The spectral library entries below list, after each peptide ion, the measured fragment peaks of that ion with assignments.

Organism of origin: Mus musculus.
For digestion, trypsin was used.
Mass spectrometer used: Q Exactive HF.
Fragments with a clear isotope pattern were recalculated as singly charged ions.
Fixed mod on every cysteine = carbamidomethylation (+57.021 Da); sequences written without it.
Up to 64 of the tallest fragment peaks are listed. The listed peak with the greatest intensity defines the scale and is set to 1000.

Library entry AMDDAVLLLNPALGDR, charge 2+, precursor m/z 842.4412
103.04 119
104.05 91 <imm M>
111.04 43
112.08 37
120.08 229
127.09 146
129.10 65
130.09 189
131.07 102
133.09 1000
136.08 116
137.06 94
147.11 45
157.10 61
159.09 46
169.13 37
171.11 42 <internal AV>
175.09 147 <a2>
175.10 37
175.11 154
175.12 267 <y1>
177.10 63
177.11 254
185.09 88
187.07 47 <internal DA>
203.09 104 <b2>
203.10 156
218.15 39
239.15 87
242.11 223
242.15 37 <internal ALG>
260.12 56
283.18 105
284.20 40 <internal AVL>
286.14 125 <internal DAV>
302.10 191 <internal DDA>
305.05 58
318.11 89 <b3>
327.20 67
347.17 97 <y3>
362.10 109 <internal MDD>
371.23 41
373.14 157
379.20 36
381.21 46
401.17 133 <internal DDAV>
433.14 136 <b4>
472.20 105
496.24 60
504.18 94 <b5>
575.25 68 <a6>
585.29 85
603.24 80 <b6>
628.34 366 <y6>
716.33 44 <b7>
742.38 520 <y7>
855.47 501 <y8>
968.55 493 <y9>
974.45 72
975.45 76
1081.64 500 <y10>
1087.53 54
1180.71 165 <y11>
1276.60 106
Estimated probability: 99%